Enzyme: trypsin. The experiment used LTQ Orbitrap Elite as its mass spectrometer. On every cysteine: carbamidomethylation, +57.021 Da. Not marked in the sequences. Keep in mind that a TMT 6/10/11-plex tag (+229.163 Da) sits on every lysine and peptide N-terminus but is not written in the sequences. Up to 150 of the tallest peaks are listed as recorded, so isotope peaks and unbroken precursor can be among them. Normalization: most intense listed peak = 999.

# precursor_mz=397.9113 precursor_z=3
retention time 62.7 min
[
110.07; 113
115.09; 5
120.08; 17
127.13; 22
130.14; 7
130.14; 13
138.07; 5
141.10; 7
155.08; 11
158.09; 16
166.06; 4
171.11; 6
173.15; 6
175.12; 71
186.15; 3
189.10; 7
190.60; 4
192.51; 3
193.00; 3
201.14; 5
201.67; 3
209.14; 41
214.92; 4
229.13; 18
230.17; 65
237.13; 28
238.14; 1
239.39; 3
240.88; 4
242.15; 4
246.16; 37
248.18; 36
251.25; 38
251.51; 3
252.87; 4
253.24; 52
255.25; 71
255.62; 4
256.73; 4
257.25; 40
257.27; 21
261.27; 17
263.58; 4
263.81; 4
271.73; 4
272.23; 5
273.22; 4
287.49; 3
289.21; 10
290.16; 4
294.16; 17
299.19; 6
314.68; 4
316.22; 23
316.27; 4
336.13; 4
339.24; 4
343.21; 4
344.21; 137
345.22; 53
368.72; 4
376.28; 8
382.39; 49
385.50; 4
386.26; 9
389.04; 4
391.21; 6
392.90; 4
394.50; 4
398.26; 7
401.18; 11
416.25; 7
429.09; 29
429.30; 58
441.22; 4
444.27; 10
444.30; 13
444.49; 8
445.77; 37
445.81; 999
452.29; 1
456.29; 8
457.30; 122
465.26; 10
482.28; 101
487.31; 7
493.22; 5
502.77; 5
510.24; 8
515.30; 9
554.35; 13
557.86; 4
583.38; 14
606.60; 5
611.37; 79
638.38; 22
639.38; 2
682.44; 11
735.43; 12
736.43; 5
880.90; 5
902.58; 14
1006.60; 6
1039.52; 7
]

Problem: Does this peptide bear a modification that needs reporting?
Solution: No, there is none to report.

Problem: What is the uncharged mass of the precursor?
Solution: 1190.712 Da; that is (m/z − 1.00728) times 3.

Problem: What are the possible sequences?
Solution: NLPGVHVAR (prob. 99%)

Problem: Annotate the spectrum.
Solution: 110.07 H immonium, 127.13 tag reporter, 130.14 tag reporter, 130.14 tag reporter, 158.09 y1-NH3, 175.12 y1, 229.13 y2-NH3, 230.17 cleaved tag, 246.16 y2, 294.16 GVH internal, 316.22 a1, 344.21 b1, 345.22 y3, 391.21 PGVH internal, 429.30 a2, 457.30 b2, 465.26 y4-NH3, 482.28 y4, 554.35 b3, 583.38 a4, 611.37 b4, 638.38 y6, 639.38 y6 13C, 735.43 y7, 736.43 y7 13C

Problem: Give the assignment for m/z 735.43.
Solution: The peak at m/z 735.43 comes from y7, that is, the last 7 residues (PGVHVAR), charge 1+.